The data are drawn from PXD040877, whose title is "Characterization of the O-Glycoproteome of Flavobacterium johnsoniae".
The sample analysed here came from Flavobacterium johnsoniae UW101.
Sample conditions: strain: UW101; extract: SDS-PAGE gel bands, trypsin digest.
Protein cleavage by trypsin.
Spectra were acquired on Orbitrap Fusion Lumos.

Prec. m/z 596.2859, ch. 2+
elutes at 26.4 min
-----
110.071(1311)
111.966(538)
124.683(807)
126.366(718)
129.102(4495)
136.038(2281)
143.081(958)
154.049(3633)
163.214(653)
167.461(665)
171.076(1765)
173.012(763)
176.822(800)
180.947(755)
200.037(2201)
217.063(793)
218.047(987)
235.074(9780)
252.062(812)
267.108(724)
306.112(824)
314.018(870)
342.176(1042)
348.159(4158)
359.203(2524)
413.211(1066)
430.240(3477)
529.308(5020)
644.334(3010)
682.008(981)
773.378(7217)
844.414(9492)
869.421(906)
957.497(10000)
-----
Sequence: SM[Oxidation]LAEDVAPSR - 99%
Modified residues: oxidation on M2
Formula: C48H82N14O19S
Theoretical neutral mass: 1190.5601 Da
Matched intensity: 69%
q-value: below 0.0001
Order taken from the database: S1-M2, P9-R11
Fragment assignments: b2-CH4SO+ = 171.076, b2-H2O+ = 217.063, b2+ = 235.074, y3-NH3+ = 342.176, b3+ = 348.159, y3+ = 359.203, y4-NH3+ = 413.211, y4+ = 430.240, y5+ = 529.308, y6+ = 644.334, y7+ = 773.378, y8+ = 844.414, y9+ = 957.497